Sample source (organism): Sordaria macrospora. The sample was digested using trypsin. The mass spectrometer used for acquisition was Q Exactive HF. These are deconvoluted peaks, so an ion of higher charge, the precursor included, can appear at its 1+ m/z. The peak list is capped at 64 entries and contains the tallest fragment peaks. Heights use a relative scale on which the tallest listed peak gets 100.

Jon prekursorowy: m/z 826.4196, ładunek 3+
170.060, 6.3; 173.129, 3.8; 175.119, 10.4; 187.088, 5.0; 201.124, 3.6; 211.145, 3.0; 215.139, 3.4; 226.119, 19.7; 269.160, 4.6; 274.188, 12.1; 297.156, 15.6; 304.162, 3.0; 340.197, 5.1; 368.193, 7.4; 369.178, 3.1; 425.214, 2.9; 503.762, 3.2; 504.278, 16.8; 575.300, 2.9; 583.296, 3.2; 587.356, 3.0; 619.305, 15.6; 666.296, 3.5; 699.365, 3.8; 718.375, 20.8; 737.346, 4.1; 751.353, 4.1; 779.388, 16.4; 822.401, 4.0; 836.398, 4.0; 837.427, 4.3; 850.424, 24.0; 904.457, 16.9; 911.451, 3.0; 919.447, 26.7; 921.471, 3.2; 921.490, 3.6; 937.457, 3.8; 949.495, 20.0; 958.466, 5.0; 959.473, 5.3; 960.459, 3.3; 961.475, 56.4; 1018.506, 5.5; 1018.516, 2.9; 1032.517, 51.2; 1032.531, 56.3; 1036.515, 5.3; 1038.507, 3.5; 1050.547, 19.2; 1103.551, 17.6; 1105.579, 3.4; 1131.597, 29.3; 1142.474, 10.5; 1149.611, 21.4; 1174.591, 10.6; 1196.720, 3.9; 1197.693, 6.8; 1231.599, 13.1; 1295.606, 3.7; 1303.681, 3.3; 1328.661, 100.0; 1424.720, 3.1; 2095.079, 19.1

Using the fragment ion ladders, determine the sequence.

Precursor m/z = 826.4196, charge = 3+, neutral mass = 2476.237 Da.

y ions read from the C-terminal end; the starting point is water plus a proton (19.018):
y1 175.119: +156.101 = R
y2 304.162: +129.043 = E
y4 504.278: +200.116 = a gap (could be L/I + S, or T + V, in either order)
y5 619.305: +115.027 = D
y6 718.375: +99.070 = V
y7 904.457: +186.082 = W
y8 961.475: +57.018 = G
y9 1032.517: +71.042 = A
y10 1103.551: +71.034 = A
y11 1174.591: +71.040 = A
y12 1231.599: +57.008 = G
y13 1328.661: +97.062 = P
From the last y ion to the whole peptide (MH+): 1148.58 = residues not identified by this step

Series: b; read from: N-terminus; start: a proton (1.007):
b2 211.145: +210.138 = a gap (could be L/I + P, in either order)
b ion 779.388: +568.243 = residues not identified by this step
b ion 850.424: +71.036 = A
b ion 949.495: +99.071 = V
b ion 1050.547: +101.052 = T
b ion 1149.611: +99.064 = V
b ion 1303.681: +154.070 = a gap (could be G + P, in either order)

These singly charged ions give only part of the sequence: (210.138 Da)(568.243 Da)AVTVPGAAAGWVD(200.116 Da)ER.

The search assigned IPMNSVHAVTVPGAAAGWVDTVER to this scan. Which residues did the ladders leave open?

210.138 Da is IP, whose residues add up to 210.137.
568.243 Da is MNSVH, whose residues add up to 568.243.
200.116 Da is TV, whose residues add up to 200.116.
Total: 2476.253 Da calculated, 2476.237 Da from the precursor.

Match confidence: confident
Labelled peaks: y1 = 175.12, y2 = 304.16, y4 = 504.28, y5 = 619.31, y6 = 718.38, y7 = 904.46, y8 = 961.48, y9 = 1032.52, y10 = 1103.55, y11 = 1174.59, y12 = 1231.60, y13 = 1328.66, b2 = 211.15, b7 = 779.39, b8 = 850.42, b9 = 949.50, b10 = 1050.55, b11 = 1149.61, b13 = 1303.68, b10-H2O = 1032.53, b11-H2O = 1131.60, b19-NH3++ = 921.47, int. VT-CO = 173.13, int. VT = 201.12, int. PGA = 226.12, int. PGAA = 297.16, int. PGAAA = 368.19, int. PGAAAG = 425.21